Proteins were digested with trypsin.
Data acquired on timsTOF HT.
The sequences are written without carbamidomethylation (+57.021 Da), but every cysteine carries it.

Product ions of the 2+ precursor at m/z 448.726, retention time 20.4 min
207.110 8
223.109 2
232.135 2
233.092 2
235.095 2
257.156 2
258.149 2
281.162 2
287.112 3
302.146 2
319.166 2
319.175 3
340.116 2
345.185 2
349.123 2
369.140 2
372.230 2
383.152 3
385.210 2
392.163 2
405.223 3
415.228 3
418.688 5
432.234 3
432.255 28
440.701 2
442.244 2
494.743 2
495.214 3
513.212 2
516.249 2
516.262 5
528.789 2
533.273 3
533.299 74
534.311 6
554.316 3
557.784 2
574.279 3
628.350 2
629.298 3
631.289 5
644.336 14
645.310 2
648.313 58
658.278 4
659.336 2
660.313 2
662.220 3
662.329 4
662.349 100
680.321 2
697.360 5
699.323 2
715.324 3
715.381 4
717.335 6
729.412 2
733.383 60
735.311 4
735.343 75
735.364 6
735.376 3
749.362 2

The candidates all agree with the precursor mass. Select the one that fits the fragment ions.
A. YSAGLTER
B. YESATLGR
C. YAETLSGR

C, YAETLSGR.

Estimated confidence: 99%
Ions assigned: 207.110 = a2, 258.149 = y5-H2O++, 302.146 = y3-NH3, 319.175 = y3, 415.228 = y4-NH3, 432.255 = y4, 533.299 = y5, 644.336 = y6-H2O, 645.310 = y6-NH3, 662.349 = y6, 715.381 = y7-H2O, 733.383 = y7